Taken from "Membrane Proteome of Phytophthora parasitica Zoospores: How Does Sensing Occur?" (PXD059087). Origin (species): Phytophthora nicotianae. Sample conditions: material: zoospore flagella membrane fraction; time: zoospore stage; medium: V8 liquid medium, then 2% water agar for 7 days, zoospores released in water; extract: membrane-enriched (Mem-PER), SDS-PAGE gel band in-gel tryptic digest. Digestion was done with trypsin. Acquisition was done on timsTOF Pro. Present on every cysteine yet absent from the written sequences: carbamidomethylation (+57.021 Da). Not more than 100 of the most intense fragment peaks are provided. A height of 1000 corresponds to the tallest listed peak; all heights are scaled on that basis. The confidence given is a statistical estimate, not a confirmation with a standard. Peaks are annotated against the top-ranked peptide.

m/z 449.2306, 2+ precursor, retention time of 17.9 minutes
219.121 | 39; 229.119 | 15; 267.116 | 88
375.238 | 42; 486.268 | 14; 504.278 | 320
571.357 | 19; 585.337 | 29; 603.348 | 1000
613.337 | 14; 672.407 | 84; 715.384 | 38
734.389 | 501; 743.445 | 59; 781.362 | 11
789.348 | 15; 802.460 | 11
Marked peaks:
m/z 375.24: y_3 +LSR
m/z 504.28: y_4 +E
m/z 603.35: y_5 +V
m/z 734.39: y_6 +M
m/z 486.27: y_4-H2O
m/z 585.34: y_5-H2O
m/z 267.12: a_2
m/z 229.12: int(VE)
Top hit: YMVELSR - 0.99
Formula: C39H64N10O12S
Calculated mass: 896.4426 Da
Precursor error: +4.5 ppm
Share of listed intensity explained: 87%
Bonds covered: 4 of 6
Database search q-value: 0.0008
Observed mass: 896.447 Da